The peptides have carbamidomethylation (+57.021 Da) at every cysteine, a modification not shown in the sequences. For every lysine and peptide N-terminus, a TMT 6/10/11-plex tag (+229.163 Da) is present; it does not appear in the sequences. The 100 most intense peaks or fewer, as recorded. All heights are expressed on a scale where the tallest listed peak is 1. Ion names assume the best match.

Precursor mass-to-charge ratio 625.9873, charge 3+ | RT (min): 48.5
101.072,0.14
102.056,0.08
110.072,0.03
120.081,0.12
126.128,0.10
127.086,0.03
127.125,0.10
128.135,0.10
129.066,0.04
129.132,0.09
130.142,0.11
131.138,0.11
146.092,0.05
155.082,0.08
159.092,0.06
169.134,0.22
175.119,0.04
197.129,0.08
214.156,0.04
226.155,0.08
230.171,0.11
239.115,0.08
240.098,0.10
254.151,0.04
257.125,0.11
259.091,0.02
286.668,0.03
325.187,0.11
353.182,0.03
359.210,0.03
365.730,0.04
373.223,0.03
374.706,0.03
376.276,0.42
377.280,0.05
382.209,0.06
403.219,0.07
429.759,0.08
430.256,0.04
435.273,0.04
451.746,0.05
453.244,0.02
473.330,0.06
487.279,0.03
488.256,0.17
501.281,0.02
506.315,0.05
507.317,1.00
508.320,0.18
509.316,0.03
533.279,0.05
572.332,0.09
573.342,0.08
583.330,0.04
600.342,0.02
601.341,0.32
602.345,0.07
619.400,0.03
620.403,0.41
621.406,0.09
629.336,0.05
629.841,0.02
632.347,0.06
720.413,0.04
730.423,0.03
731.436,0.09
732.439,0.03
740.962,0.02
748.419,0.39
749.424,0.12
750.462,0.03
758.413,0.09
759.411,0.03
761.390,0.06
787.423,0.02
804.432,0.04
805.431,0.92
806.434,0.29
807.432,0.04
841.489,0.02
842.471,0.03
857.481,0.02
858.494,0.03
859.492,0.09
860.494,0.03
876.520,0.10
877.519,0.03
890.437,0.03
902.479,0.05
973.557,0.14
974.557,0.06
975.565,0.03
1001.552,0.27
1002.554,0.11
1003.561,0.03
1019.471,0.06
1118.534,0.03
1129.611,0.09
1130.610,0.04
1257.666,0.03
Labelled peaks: 102.056 immonium E, 110.072 immonium H, 120.081 immonium F, 126.128 tag reporter, 127.125 tag reporter, 128.135 tag reporter, 129.132 tag reporter, 130.142 tag reporter, 131.138 tag reporter, 159.092 immonium W, 175.119 y1, 230.171 cleaved tag, 286.668 y4^2, 359.210 b1, 435.273 y3, 533.279 b3, 572.332 y4, 632.347 b4, 758.413 y5, 759.411 y5 13C, 761.390 b5, 857.481 y6, 890.437 b6, 1019.471 b7, 1118.534 b8
Sequence: ESSVEEEVWHFLR
Confidence in the match: 90%
Mods: only the fixed ones; Error: +1.9 ppm; Bonds covered: 10 of 12; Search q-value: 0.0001; Neutral mass: 1874.940 Da; Residues whose order the peaks leave open: F11-L12

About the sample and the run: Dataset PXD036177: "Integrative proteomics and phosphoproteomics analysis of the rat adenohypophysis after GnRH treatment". The analysed material came from Rattus norvegicus. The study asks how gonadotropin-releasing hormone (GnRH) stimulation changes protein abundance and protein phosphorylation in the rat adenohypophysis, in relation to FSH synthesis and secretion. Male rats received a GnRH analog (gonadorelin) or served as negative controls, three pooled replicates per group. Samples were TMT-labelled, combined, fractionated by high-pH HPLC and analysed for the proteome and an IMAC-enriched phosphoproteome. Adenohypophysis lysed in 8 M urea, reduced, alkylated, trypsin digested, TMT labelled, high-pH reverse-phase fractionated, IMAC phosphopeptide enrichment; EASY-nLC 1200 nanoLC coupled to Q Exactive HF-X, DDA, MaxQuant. Recorded for this sample: material: adenohypophysis; multiplexed conditions: negative control and GnRH (gonadorelin) treated. The protease here was trypsin. The fragments were produced by HCD.